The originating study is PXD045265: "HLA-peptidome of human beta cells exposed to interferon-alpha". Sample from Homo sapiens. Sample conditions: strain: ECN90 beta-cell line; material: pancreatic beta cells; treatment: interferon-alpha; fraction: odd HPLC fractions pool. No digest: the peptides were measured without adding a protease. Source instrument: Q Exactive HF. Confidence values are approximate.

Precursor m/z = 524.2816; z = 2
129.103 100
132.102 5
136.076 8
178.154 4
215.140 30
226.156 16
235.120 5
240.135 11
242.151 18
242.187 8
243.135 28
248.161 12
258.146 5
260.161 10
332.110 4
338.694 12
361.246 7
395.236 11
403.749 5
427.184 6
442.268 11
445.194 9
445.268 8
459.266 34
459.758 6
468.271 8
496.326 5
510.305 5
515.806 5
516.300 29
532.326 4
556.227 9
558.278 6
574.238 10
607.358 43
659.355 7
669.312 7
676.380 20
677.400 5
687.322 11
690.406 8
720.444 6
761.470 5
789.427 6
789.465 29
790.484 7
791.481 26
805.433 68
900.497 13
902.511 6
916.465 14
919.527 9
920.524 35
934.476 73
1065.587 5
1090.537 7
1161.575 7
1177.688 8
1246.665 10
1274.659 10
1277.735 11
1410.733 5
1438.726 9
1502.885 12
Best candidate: IEDDTILKT
Probability: 98%
Modifications: none
Formula: C45H78N10O18
Explained intensity: 31%
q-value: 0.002
From protein: Erythroid differentiation-related factor 1 (EDRF1, Q3B7T1)
Position in protein: 1185-1193
Precursor neutral mass: 1046.549 Da
Residues the ladder does not order: D4-T5, K8-T9
What each peak is: 215.140 is a2; 243.135 is b2; 248.161 is y2; 332.110 is internal DDT; 361.246 is y3; 445.194 is internal DDTI; 556.227 is b5-18; 574.238 is b5; 669.312 is b6-18; 687.322 is b6; 690.406 is y6; 805.433 is y7; 916.465 is y8-18; 934.476 is y8
Looks chimeric with: KEALPHLQI (2+), giving 132.102 is y1; 258.146 is b2; 260.161 is y2; 442.268 is b4; 510.305 is y4; 607.358 is y5; 676.380 is b6; 720.444 is y6; 789.465 is b7; 791.481 is y7; 920.524 is y8